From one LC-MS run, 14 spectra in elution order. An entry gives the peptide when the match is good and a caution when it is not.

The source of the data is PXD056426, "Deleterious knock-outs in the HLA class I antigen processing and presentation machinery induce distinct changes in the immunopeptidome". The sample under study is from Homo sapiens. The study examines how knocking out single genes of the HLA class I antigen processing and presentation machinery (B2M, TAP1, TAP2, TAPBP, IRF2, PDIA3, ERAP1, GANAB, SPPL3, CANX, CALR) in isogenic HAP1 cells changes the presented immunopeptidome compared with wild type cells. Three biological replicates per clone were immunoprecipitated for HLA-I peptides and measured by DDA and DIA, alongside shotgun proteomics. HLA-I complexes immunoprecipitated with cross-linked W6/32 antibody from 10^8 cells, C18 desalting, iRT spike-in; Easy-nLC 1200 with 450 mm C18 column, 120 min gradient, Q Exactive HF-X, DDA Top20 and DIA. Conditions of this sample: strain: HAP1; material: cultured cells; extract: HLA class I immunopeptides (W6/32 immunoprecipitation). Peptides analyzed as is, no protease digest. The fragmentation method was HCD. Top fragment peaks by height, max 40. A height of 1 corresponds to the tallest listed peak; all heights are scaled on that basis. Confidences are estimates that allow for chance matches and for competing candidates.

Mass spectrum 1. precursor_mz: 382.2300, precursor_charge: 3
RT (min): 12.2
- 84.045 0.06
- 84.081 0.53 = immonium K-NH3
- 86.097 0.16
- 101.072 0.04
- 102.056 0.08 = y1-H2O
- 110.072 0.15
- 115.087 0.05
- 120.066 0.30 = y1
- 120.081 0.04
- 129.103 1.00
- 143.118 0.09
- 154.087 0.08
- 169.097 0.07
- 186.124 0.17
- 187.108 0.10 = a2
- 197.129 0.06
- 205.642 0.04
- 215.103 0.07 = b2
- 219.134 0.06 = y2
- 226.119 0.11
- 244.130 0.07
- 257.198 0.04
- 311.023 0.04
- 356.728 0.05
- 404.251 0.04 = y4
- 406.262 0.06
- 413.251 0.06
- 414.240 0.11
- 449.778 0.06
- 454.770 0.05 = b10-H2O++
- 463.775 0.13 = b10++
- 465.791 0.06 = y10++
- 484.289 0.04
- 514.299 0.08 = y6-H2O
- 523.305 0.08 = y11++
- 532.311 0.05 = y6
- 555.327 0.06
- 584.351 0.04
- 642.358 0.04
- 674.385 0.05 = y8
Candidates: {"VDKKAAGAGKVT": 0.99}
Backbone bonds with an ion: 7 of 11

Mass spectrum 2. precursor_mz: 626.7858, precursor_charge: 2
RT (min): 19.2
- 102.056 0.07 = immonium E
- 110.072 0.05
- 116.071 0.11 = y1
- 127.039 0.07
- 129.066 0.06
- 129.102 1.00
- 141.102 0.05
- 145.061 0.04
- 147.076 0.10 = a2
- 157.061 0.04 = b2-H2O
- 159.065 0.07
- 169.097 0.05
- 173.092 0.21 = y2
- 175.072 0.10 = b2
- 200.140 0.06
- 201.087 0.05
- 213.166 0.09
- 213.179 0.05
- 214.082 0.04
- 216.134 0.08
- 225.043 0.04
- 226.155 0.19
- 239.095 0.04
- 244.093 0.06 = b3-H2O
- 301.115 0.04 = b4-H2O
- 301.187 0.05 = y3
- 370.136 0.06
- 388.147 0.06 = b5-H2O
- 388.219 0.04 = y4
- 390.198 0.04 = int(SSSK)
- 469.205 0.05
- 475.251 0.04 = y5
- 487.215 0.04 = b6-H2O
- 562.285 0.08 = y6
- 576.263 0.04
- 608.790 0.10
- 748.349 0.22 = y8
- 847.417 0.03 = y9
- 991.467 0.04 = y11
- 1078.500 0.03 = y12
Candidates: {"SSSGSVGESSSKGP": 0.90}
Backbone bonds with an ion: 10 of 13

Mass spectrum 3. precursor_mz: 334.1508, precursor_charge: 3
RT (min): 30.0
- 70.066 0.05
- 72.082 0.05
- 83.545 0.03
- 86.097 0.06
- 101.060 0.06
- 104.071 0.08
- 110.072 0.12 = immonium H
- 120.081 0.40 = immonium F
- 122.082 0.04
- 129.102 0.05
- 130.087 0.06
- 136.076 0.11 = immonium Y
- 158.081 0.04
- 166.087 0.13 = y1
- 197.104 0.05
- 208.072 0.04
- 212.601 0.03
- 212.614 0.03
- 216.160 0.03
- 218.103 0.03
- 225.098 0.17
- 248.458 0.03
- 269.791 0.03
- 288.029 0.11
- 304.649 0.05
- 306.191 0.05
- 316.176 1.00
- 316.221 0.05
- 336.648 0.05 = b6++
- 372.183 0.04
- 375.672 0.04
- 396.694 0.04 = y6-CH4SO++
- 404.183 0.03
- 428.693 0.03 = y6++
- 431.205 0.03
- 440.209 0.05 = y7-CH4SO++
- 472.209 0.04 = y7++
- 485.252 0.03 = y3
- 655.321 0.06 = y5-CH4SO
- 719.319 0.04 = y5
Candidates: {"GSHSM[Oxidation]RYF": 0.98}
Backbone bonds with an ion: 6 of 7

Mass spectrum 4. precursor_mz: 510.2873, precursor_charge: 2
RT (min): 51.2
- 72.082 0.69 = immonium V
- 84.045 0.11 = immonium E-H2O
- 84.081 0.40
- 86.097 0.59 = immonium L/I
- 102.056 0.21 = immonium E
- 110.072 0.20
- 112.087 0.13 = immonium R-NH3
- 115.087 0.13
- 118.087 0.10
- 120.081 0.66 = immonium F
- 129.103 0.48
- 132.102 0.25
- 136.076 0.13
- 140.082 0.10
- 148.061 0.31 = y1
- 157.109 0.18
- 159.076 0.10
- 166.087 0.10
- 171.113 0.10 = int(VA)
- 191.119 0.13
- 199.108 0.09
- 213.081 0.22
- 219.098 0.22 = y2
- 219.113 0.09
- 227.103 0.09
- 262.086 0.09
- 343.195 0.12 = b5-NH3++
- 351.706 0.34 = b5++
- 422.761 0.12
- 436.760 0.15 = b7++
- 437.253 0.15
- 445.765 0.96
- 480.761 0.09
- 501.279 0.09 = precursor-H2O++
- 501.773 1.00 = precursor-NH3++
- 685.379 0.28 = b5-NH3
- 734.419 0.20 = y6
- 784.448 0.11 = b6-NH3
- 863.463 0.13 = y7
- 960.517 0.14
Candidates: {"RELFRVAE": 0.95}
Backbone bonds with an ion: 5 of 7

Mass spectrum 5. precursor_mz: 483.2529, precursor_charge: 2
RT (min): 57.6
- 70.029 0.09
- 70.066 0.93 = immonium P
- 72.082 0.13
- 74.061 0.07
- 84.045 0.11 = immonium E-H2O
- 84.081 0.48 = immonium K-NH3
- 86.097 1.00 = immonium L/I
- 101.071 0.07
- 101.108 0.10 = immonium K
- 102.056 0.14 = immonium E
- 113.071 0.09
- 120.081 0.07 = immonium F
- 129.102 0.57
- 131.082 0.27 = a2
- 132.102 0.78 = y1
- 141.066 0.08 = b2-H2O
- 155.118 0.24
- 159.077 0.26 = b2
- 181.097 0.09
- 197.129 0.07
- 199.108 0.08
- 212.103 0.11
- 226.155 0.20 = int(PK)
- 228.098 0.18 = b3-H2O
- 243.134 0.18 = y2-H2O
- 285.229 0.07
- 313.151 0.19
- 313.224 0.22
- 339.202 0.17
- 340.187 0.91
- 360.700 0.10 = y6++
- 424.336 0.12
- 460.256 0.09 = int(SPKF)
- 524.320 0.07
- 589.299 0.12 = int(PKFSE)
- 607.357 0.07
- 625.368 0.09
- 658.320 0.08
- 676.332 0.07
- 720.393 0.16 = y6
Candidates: {"ASSPKFSEL": 0.65}

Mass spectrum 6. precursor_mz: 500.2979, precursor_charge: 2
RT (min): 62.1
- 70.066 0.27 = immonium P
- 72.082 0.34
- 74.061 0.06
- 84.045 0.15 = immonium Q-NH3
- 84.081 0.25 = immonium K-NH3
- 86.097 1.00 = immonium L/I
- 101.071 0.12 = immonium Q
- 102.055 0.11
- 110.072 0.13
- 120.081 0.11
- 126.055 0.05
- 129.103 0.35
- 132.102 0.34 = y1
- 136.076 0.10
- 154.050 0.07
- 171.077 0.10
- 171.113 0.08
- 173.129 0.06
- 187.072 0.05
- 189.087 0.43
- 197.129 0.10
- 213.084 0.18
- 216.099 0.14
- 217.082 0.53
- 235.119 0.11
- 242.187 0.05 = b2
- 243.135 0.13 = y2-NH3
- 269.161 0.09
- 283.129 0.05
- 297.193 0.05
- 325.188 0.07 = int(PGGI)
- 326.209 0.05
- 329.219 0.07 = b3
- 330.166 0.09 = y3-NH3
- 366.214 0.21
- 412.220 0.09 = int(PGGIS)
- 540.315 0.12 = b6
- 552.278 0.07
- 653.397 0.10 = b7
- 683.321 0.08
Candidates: {"KISPGGISQI": 0.90}
Backbone bonds with an ion: 5 of 9

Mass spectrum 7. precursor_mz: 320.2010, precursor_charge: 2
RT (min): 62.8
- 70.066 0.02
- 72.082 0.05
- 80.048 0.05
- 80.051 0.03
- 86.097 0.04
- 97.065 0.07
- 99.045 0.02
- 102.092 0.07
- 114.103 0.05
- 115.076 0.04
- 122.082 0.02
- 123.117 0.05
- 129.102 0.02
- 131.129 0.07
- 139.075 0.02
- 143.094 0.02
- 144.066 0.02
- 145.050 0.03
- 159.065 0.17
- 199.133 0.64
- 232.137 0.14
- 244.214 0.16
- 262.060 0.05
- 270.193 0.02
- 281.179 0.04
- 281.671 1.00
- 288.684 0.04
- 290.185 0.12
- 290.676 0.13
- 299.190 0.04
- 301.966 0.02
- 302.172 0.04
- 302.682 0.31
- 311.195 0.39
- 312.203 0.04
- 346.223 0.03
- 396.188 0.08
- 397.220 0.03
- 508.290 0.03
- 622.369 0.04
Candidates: no reliable match

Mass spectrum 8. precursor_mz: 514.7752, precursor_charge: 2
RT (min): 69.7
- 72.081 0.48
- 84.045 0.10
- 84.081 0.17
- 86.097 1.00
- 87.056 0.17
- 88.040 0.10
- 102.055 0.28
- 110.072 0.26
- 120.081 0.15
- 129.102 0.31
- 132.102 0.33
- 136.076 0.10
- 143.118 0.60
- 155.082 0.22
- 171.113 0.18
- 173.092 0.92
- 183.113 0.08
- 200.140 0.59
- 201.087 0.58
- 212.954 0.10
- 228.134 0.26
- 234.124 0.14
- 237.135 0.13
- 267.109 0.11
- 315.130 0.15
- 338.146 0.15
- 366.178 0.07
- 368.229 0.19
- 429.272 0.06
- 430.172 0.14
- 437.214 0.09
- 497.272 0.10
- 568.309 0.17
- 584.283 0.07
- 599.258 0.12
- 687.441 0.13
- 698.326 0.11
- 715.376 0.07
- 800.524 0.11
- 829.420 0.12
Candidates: unknown
Some peaks fit a peptide that may have been co-isolated: AENFAEHVL (2+, m/z 515.26): y1 132.102, b2 201.087, b3 315.130, y3 368.229, y4 497.272, y5 568.309, y6 715.376, y7 829.420

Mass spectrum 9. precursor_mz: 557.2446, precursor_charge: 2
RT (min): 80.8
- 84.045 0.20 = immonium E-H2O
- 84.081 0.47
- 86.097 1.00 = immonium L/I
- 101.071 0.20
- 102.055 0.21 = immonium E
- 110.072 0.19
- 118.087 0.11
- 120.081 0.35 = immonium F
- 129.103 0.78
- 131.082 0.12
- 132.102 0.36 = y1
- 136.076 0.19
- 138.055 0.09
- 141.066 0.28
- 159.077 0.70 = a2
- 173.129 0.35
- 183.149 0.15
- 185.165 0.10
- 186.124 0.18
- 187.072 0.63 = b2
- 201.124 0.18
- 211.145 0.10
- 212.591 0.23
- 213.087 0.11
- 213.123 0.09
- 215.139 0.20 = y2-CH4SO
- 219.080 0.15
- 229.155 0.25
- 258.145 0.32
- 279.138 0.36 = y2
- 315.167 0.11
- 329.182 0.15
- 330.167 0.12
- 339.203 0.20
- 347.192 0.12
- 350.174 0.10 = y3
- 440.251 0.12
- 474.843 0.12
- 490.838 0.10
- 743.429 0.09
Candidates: {"GEETFEAAM[Oxidation]L": 0.50}

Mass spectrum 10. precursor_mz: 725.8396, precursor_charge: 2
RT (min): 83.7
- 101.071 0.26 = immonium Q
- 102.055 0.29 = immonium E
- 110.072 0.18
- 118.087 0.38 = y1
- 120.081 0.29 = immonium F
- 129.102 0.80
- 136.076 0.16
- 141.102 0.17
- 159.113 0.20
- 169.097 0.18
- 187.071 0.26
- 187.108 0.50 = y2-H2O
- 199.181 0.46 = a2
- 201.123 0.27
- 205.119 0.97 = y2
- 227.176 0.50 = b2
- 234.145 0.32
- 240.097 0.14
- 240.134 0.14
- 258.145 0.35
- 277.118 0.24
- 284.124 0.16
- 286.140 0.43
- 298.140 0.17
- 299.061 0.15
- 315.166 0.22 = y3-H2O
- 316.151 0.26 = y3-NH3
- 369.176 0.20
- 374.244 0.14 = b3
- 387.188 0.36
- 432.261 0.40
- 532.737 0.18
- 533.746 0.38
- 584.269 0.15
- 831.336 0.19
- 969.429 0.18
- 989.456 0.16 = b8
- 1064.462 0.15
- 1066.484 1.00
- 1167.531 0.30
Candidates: {"ILFEQDNEEQSV": 0.90}
Backbone bonds with an ion: 5 of 11

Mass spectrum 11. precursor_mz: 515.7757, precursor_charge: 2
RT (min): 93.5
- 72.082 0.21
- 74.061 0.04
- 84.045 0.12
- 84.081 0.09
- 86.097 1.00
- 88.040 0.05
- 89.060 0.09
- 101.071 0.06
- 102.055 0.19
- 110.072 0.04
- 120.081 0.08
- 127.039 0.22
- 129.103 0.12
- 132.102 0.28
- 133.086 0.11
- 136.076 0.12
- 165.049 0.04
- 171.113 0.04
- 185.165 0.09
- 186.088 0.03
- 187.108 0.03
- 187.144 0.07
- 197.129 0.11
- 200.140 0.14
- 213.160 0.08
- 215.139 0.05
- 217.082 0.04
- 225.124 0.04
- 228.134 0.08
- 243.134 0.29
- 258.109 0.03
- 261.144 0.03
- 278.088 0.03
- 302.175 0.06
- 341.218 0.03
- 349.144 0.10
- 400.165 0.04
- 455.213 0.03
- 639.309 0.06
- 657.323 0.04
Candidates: unassigned

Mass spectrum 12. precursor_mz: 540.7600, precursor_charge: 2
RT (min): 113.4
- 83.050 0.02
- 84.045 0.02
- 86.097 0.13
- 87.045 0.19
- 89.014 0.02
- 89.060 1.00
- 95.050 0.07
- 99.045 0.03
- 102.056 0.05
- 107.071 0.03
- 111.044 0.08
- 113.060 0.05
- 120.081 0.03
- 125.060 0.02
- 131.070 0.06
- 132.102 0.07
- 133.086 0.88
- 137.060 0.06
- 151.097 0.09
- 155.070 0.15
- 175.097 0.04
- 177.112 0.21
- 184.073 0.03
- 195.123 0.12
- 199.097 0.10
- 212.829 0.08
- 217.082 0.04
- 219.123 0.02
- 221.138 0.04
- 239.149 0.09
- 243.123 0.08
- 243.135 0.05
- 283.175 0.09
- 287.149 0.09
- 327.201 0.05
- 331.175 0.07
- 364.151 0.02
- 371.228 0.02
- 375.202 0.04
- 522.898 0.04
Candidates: no peptide assigned

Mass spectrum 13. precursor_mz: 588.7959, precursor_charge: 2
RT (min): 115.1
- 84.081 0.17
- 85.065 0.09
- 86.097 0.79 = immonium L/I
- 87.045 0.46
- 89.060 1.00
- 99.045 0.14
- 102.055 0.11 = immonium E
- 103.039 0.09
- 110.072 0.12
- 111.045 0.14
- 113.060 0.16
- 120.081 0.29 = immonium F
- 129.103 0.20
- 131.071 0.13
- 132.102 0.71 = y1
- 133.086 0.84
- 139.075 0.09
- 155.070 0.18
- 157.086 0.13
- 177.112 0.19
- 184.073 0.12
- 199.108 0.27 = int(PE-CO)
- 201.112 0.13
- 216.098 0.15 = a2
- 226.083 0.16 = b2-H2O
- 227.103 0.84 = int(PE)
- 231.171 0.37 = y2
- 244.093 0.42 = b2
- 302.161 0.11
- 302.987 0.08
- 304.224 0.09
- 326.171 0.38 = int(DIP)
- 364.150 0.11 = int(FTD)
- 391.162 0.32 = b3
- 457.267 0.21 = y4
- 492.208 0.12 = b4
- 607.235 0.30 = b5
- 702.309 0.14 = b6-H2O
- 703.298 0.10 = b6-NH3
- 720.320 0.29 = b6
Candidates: {"NEFTDIPEVL": 0.95}
Backbone bonds with an ion: 7 of 9

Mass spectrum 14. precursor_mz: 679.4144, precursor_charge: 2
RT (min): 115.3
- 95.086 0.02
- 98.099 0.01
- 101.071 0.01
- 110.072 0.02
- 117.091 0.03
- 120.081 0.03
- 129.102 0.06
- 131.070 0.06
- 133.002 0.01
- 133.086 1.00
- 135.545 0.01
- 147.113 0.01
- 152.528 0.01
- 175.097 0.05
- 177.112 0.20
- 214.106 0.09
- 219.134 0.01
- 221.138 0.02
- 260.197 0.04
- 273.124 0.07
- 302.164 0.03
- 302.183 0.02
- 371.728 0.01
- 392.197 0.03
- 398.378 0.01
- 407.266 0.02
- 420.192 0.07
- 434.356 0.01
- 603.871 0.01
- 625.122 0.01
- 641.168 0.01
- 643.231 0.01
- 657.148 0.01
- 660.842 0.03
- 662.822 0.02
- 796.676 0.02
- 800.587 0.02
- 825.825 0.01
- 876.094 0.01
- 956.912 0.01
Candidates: no confident match